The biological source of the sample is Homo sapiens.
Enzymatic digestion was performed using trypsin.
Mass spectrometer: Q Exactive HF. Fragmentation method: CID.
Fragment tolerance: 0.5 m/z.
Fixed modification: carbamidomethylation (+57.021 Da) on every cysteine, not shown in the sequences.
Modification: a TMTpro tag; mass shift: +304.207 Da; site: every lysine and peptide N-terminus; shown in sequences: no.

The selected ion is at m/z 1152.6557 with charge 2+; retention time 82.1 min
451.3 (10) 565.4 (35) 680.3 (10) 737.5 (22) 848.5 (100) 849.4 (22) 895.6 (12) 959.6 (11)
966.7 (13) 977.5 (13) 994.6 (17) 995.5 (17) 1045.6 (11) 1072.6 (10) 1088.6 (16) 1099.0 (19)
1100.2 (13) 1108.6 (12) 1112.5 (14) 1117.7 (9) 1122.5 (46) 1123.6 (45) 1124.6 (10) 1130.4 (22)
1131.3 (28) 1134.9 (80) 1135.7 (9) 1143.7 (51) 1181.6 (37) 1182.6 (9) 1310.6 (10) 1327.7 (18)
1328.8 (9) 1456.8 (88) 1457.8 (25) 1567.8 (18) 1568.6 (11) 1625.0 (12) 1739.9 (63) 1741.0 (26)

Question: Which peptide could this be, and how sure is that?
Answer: KGTVEGFEPADNK [0.99]

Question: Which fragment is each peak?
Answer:
- 848.5: y5
- 1456.8: b8
- 1739.9: b11
- 1143.7: prec-H2O++
- 1181.6: y8
- 565.4: y2
- 1741.0: b11 isotope
- 1457.8: b8 isotope
- 849.4: y5 isotope
- 737.5: b1
- 1327.7: b7
- 1567.8: y12
- 994.6: b4
- 966.7: a4
- 977.5: y6
- 895.6: b3
- 1625.0: b10
- 1568.6: y12 isotope
- 1310.6: y9
- 451.3: y1
- 680.3: y3
- 1124.6: y7
- 1328.8: b7 isotope
- 1182.6: y8 isotope

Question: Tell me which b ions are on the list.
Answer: b1, b3, b4, b7, b8, b10 and b11.

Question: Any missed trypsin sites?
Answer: 1 left uncut: after K1.

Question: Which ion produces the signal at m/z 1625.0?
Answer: The peak at m/z 1625.0 is assigned to b10, which represents the first 10 residues (KGTVEGFEPA), charge 1+.

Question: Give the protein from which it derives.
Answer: Signal recognition particle 14 kDa protein (SRP14, P37108), residues 43 to 55.